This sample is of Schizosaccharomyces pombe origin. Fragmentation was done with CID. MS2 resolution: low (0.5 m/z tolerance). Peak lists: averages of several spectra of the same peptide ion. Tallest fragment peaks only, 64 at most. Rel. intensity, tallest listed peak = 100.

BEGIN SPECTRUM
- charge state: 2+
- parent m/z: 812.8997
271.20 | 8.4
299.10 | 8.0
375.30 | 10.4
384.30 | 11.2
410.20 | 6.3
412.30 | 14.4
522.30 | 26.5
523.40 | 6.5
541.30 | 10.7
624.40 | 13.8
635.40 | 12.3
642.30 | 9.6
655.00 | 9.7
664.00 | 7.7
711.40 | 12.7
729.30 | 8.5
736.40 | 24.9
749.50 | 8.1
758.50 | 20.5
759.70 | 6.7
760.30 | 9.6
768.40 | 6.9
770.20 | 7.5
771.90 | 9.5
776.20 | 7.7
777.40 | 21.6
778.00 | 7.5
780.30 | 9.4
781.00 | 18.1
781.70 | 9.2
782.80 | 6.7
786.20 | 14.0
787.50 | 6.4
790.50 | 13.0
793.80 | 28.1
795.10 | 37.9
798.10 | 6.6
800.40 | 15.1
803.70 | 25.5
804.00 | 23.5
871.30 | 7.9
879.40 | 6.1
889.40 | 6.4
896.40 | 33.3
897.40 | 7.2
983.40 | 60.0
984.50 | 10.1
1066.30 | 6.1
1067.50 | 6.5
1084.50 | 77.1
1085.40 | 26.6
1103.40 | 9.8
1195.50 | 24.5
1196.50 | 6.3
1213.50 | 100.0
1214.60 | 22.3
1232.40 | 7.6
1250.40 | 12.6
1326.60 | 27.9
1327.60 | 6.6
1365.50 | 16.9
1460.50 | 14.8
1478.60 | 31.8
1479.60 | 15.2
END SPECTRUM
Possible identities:
  AGGLIETSC[Carbamidomethyl]TIM[Oxidation]DLK (0.99)
PTMs: carbamidomethylation on C9 and oxidation on M12 | Theoretical neutral mass: 1623.7848 Da | Matched intensity: 69% | Order not fixed by the main ion series: G2-L4
Ions assigned:
ion	m/z
a4	271.20
b4	299.10
y3	375.30
a5	384.30
b5	412.30
y4	522.30
b6	541.30
b7-H2O	624.40
y5	635.40
b7	642.30
y11 2+	664.00
b8-H2O or y12-H2O 2+	711.40
b8	729.30
y6	736.40
y14-H2O 2+	768.40
y14 2+	777.40
prec-H2O 2+	803.70
b9-H2O	871.30
y7-NH3	879.40
b9	889.40
y7	896.40
y7 isotope	897.40
y8	983.40
y8 isotope	984.50
y9-NH3	1067.50
y9	1084.50
y9 isotope	1085.40
b11	1103.40
y10-H2O	1195.50
y10	1213.50
y10 isotope	1214.60
b12-H2O	1232.40
y11	1326.60
y11 isotope	1327.60
b13	1365.50
b14	1478.60
b14 isotope	1479.60